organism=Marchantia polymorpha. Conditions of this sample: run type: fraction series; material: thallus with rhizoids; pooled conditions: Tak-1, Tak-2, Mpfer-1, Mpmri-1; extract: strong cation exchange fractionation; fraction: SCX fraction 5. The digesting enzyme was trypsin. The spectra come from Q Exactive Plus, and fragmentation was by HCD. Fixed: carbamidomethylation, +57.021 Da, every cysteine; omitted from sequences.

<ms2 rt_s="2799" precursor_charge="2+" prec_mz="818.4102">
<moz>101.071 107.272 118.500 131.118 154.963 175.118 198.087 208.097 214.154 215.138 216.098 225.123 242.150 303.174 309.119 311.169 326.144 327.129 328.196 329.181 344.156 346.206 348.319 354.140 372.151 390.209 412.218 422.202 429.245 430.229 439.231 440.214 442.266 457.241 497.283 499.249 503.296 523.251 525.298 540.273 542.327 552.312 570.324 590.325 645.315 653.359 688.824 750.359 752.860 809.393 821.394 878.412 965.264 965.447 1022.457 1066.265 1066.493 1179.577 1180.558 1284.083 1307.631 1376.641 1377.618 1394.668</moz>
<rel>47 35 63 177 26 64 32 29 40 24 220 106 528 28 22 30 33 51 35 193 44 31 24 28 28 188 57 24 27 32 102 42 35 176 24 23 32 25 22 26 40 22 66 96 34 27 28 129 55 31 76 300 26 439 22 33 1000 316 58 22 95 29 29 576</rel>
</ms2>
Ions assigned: y10 1066.493, y13 1394.668, b2 242.150, y9 965.447, y11 1179.577, y8 878.412, int QS 216.098, b3 329.181, y3 390.209, b4 457.241, y6 750.359, b2-NH3 225.123, b4-H2O 439.231, y5 590.325, y12 1307.631, y7 821.394, b5 570.324, y1 175.118, y14-H2O^2 752.860, imm Q 101.071, int QSQ 344.156, b4-NH3 440.214, a5 542.327, a2 214.154, y12-H2O^2 645.315, int QSQ-H2O 326.144, y4 503.296, int SQIT 430.229, int QS-H2O 198.087, b3-H2O 311.169, y13-H2O 1376.641, y13-H2O^2 688.824, y2 303.174, b6-H2O 653.359, a4 429.245, int IT 215.138, b5-H2O 552.312
Best match: IQSQITSGACSISQR (very strong, 99%)
Chemical formula: C65H114N22O25S | Theoretical neutral mass: 1634.8046 Da | Error: +0.8 ppm | Explained intensity: 84% | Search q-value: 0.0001 | Measured neutral mass: 1634.806 Da | Stretches of unproven order: I1-Q2